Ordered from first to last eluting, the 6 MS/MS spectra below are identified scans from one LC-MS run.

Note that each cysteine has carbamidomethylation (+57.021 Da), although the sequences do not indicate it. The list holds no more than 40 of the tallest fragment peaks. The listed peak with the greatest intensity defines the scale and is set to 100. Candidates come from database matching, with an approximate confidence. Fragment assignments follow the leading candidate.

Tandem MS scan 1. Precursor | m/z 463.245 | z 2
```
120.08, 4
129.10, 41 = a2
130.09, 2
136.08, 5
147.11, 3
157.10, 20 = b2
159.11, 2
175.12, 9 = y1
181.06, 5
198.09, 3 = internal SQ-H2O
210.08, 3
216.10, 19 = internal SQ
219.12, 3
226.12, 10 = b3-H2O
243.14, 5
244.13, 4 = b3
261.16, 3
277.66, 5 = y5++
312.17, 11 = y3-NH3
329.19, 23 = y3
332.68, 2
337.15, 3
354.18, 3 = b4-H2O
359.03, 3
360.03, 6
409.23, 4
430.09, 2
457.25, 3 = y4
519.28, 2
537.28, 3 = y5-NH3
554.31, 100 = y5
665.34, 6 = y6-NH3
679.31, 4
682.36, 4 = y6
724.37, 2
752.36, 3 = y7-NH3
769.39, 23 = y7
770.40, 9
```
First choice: GVSQPQPGR, probability 0.99
Explained intensity: 80% | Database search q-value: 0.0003 | Precursor neutral mass: 924.475 Da

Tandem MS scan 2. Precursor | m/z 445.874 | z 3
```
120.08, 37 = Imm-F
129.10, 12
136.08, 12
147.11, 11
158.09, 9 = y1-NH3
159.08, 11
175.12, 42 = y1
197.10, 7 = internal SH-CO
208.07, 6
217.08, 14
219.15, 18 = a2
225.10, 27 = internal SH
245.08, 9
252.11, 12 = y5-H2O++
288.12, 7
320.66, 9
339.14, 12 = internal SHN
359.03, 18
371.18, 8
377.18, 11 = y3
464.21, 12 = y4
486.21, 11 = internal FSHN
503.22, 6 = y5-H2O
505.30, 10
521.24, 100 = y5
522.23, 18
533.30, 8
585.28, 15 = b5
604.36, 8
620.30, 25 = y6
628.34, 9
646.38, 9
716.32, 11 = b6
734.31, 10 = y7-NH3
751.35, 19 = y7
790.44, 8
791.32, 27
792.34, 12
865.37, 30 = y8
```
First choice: VFSHNMVGSSDR, probability 0.99
Explained intensity: 65% | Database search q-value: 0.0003 | Precursor neutral mass: 1334.600 Da

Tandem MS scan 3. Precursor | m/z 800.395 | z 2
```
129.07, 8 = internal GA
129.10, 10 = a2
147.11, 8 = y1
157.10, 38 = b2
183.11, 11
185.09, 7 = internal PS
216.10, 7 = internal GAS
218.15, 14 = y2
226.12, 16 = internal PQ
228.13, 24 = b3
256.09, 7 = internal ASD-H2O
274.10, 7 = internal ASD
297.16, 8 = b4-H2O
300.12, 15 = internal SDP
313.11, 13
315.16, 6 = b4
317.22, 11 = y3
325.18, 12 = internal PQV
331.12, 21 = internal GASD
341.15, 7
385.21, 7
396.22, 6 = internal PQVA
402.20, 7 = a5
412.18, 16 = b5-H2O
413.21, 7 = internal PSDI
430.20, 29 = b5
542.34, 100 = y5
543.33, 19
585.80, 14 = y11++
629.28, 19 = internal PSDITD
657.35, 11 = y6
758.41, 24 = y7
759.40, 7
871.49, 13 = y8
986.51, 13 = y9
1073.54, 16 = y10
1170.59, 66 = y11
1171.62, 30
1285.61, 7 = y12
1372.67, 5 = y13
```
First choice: VGASDPSDITDPQVAK, probability 0.99
Explained intensity: 86% | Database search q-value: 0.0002 | Precursor neutral mass: 1598.775 Da

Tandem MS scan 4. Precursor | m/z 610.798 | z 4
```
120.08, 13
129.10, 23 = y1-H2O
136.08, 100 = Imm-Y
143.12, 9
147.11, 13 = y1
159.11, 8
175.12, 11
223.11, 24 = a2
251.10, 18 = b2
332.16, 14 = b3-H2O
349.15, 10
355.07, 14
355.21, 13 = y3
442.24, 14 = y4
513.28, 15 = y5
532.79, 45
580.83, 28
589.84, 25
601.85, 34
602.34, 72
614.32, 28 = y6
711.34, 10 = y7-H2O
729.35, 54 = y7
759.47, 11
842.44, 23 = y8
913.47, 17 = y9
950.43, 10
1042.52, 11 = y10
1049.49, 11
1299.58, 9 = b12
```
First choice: YSVLQQHAEADGVEALDTASHAK, probability 0.99
Explained intensity: 56% | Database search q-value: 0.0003 | Precursor neutral mass: 2439.163 Da

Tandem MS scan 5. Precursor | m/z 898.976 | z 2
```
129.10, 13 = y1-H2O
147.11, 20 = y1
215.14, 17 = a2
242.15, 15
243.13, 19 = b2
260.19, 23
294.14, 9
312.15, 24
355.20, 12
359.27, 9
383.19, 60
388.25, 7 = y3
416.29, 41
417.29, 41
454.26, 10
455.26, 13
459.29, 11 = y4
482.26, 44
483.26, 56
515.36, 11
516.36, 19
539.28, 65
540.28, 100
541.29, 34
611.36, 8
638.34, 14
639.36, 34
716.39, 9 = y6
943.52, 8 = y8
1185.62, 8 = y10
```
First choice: ELLQQNQNLQEALQK, probability 0.90
Explained intensity: 15% | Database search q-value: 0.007 | Precursor neutral mass: 1795.937 Da

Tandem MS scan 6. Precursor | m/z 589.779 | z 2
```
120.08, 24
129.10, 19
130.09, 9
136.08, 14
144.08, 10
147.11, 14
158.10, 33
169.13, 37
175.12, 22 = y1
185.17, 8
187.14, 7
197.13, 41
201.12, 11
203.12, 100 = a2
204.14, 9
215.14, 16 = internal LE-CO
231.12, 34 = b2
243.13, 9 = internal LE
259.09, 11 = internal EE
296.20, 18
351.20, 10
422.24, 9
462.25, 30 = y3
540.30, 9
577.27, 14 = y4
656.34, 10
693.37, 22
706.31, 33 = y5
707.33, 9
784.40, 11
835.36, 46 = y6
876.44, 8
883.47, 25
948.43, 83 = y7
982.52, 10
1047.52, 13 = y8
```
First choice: MVLEEDWTR, probability 0.99
Explained intensity: 52% | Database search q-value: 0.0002 | Precursor neutral mass: 1177.543 Da
Looks chimeric with: VPVVQAYAFGK/2 at m/z 589.83, with 147.11 (y1); 197.13 (b2); 296.20 (b3); 351.20 (y3); 422.24 (y4); 656.34 (y6); 784.40 (y7)

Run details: This one is from Rattus norvegicus. The sample: material: neonatal cardiomyocyte and sympathetic neuron co-culture cells; treatment: co-culture with sympathetic stellate neurons. The digesting enzyme was trypsin. The spectra were recorded on Q Exactive.